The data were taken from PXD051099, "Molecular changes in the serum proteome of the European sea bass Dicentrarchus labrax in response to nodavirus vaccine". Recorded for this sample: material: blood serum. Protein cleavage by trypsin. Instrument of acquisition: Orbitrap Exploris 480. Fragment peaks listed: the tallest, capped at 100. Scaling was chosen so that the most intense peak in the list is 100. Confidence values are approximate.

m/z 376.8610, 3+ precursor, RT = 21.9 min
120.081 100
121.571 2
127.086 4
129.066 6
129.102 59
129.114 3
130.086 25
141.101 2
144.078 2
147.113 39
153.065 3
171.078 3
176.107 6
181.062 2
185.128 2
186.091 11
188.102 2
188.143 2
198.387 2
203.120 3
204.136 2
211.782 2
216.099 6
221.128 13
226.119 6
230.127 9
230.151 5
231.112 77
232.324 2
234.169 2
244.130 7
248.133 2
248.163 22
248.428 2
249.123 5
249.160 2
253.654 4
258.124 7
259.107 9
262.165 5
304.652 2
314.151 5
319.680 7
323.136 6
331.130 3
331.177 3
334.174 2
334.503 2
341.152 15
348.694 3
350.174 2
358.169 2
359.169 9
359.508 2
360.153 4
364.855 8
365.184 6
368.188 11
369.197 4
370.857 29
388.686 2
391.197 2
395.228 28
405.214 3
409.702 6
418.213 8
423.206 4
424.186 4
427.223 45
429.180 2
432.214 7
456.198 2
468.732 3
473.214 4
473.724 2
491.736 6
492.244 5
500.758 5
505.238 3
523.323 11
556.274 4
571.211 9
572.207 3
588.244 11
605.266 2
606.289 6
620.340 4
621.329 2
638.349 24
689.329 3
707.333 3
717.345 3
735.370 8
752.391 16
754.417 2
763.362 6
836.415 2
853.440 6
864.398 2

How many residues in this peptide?
It contains 9 residues.

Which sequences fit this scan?
- QFTNDKFTK [confident]

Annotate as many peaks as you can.
imm F: 120.081
y1-H2O: 129.102
y1-NH3: 130.086
y1: 147.113
internal TN-CO: 188.102
internal TN: 216.099
internal FT-CO: 221.128
y2-H2O: 230.151
internal FT-H2O: 231.112
internal DK: 244.130
y2: 248.163
internal FT: 249.123
y4-NH3 2+: 253.654
b2-H2O: 258.124
b2-NH3: 259.107
y4 2+: 262.165
y5 2+: 319.680
y8 3+: 334.174
internal NDK: 358.169
b3-H2O: 359.169
b3-NH3: 360.153
y6-NH3 2+: 368.188
precursor-H2O 3+: 370.857
internal DKF: 391.197
y3: 395.228
y7 2+: 427.223
b4-H2O: 473.214
b8 2+: 491.736
y8-NH3 2+: 492.244
y8 2+: 500.758
internal NDKF: 505.238
y4: 523.323
b5-H2O: 588.244
y5-H2O: 620.340
y5-NH3: 621.329
y5: 638.349
y6-NH3: 735.370
y6: 752.391
y7-NH3: 836.415
y7: 853.440